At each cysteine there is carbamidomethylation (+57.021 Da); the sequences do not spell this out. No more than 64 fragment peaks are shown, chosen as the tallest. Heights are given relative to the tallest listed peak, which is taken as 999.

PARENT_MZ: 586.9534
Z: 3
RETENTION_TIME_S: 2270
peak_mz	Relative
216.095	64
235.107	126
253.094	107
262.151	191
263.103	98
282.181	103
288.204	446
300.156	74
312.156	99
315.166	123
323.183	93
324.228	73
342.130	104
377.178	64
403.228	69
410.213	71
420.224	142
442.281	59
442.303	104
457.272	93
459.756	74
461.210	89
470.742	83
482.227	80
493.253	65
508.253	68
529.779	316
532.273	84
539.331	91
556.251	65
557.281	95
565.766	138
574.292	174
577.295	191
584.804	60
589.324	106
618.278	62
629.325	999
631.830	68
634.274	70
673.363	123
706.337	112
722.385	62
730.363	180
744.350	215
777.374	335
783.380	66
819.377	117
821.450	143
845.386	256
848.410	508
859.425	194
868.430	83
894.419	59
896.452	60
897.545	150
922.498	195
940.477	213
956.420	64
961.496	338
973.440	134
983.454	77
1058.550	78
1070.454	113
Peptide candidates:
- FDFSHGKPVDPEDLR (prob. 99%)
Modified residues: none
Molecular formula: C79H115N21O25
Mass error: +0.6 ppm
Share of listed intensity explained: 35%
Bonds covered: 8 of 14
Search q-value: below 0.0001
Precursor neutral mass: 1757.838 Da
Ion assignments: a2 at 235.107, b2 at 263.103, y2 at 288.204, int(PVD) at 312.156, y5^2 at 315.166, int(HGK) at 323.183, int(DPE) at 342.130, y3 at 403.228, int(SHGK) at 410.213, y8^2 at 470.742, b9^2 at 508.253, y4 at 532.273, b10^2 at 565.766, y5 at 629.325, y11^2 at 631.830, y6 at 744.350, b7 at 819.377, y8 at 940.477
Looks chimeric with: LPLAAESLDSR/2 at m/z 586.32, with y2 at 262.151, b3 at 324.228, y3 at 377.178, y5 at 577.295, y6 at 706.337, y7 at 777.374, y8 at 848.410, y9 at 961.496, y10 at 1058.550

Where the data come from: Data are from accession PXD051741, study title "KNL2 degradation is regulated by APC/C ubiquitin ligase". The biological material was derived from Arabidopsis thaliana. Conditions of this sample: extract: IgG bead affinity purification, in-gel tryptic digest. The digest was prepared with trypsin. Recorded on maXis.